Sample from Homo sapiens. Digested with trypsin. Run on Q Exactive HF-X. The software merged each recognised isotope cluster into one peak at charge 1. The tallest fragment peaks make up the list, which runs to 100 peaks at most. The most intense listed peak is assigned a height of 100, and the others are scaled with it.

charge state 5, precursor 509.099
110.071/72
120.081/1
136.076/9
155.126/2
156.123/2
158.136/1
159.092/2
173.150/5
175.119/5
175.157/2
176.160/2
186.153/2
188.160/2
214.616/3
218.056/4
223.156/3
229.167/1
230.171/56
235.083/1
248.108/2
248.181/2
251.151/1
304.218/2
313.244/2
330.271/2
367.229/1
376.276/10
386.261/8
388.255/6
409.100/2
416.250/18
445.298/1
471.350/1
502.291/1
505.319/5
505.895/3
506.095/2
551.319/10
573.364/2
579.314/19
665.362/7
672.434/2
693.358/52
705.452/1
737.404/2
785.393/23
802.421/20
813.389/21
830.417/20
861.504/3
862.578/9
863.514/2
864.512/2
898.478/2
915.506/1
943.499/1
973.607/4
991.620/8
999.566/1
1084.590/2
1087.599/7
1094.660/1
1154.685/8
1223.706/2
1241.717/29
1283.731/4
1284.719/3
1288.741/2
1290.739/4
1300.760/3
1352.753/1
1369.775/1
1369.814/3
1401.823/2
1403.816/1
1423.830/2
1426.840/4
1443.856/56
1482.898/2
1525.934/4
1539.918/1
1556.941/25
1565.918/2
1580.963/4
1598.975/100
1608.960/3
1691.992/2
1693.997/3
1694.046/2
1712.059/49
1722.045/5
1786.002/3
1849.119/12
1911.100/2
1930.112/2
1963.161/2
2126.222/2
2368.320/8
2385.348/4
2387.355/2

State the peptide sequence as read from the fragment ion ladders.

Converting the precursor at m/z 509.099 (5+) to neutral mass gives 2540.459 Da.

y ladder, read from the C-terminal end, beginning with water plus a proton (19.018):
y1 376.276: +357.258 = K(+229.16)
y2 505.319: +129.043 = E
y3 862.578: +357.259 = K(+229.16)
y4 991.620: +129.042 = E
y5 1154.685: +163.065 = Y
y6 1241.717: +87.032 = S
y7 1598.975: +357.258 = K(+229.16)
y8 1712.059: +113.084 = L/I
y9 1849.119: +137.060 = H
y10 1963.161: +114.042 = N
y11 2126.222: +163.061 = Y
Subtracting the last y ion from MH+: 415.24 = W with the terminal +229.16

We read the b series from the N-terminus, starting from a proton (1.007):
b1 416.250: +415.243 = W with the terminal +229.16
b2 579.314: +163.064 = Y
b3 693.358: +114.044 = N
b4 830.417: +137.059 = H
b5 943.499: +113.082 = L/I
b6 1300.760: +357.261 = K(+229.16)

Assigned peptide [TMT6plex]-WYNHIK[TMT6plex]SYEK[TMT6plex]EK[TMT6plex], theoretical mass 2540.456 Da. These steps cannot tell L from I.

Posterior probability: 0.99
Assignments: 110.071 = immonium H | 136.076 = immonium Y | 159.092 = immonium W | 223.156 = int HI-CO | 230.171 = intact tag | 251.151 = int HI | 376.276 = y1 | 388.255 = a1 | 416.250 = b1 | 445.298 = int K[TMT6plex]S | 471.350 = int IK[TMT6plex] | 505.319 = y2 | 551.319 = a2 | 579.314 = b2 | 665.362 = a3 | 693.358 = b3 | 737.404 = int K[TMT6plex]SYE | 802.421 = a4 | 813.389 = b4-NH3 | 830.417 = b4 | 862.578 = y3 | 915.506 = a5 | 943.499 = b5 | 973.607 = y4-H2O | 991.620 = y4 | 1154.685 = y5 | 1223.706 = y6-H2O | 1241.717 = y6 | 1283.731 = b6-NH3 | 1300.760 = b6 | 1369.775 = b7-H2O | 1580.963 = y7-H2O | 1598.975 = y7 | 1694.046 = y8-H2O | 1712.059 = y8 | 1849.119 = y9 | 1963.161 = y10 | 2126.222 = y11